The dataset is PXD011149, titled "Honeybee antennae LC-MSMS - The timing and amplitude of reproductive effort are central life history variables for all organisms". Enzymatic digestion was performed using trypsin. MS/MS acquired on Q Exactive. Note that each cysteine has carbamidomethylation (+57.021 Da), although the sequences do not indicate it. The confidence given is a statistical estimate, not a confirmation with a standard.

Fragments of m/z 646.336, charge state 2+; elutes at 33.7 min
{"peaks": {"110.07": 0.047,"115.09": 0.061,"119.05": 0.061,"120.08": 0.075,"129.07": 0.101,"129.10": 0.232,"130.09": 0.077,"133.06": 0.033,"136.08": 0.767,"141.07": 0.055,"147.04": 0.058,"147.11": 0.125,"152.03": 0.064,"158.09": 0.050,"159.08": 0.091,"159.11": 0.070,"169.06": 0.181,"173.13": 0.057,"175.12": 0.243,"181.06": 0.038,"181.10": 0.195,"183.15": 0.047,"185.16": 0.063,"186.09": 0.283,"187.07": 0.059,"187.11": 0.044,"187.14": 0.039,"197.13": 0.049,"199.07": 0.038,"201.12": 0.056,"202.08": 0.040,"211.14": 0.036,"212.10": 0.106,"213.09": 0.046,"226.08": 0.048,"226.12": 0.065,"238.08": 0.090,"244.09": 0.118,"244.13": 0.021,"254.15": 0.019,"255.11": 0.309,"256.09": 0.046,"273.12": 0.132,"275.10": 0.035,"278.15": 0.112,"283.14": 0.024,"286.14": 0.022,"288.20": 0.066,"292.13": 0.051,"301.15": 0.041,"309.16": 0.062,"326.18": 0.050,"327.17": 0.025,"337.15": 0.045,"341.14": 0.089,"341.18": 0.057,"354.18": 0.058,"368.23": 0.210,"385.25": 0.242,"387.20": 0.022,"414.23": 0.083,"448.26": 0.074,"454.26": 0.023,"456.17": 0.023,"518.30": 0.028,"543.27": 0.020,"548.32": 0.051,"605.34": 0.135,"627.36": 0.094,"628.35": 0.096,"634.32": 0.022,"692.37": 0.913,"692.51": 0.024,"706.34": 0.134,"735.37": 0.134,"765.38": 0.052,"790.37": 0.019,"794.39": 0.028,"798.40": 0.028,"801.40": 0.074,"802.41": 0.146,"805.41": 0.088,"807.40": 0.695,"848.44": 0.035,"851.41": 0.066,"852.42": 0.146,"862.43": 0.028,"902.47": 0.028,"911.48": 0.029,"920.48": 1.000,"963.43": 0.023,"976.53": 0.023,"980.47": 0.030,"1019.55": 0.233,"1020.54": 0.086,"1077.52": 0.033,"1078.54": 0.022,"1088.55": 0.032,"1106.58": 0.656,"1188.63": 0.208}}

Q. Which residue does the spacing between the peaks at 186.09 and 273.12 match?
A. The difference is 87.03, which corresponds to serine (S), residue mass 87.03.

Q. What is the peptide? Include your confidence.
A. GQSVLDSGYPIR
Estimated probability: 99%

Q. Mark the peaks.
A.
| m/z | ion |
|---|---|
| 136.08 | imm Y |
| 158.09 | a_2 |
| 159.11 | internal-SV-CO |
| 169.06 | b_2-NH3 |
| 175.12 | y_1 |
| 183.15 | internal-PI-CO |
| 186.09 | b_2 |
| 187.11 | internal-SV |
| 211.14 | internal-PI |
| 255.11 | b_3-H2O |
| 256.09 | b_3-NH3 |
| 273.12 | b_3 |
| 288.20 | y_2 |
| 354.18 | b_4-H2O |
| 368.23 | y_3-NH3 |
| 385.25 | y_3 |
| 548.32 | y_4 |
| 605.34 | y_5 |
| 692.37 | y_6 |
| 790.37 | y_7-NH3 |
| 807.40 | y_7 |
| 902.47 | y_8-H2O |
| 920.48 | y_8 |
| 1019.55 | y_9 |
| 1106.58 | y_10 |
Likely interfering peptide: YQDPNEPDKITADGIMK/3 at m/z 645.64, with y_1 147.11, y_2 278.15, b_2 292.13, y_4 448.26, y_6 634.32, y_7 735.37, y_11 1188.63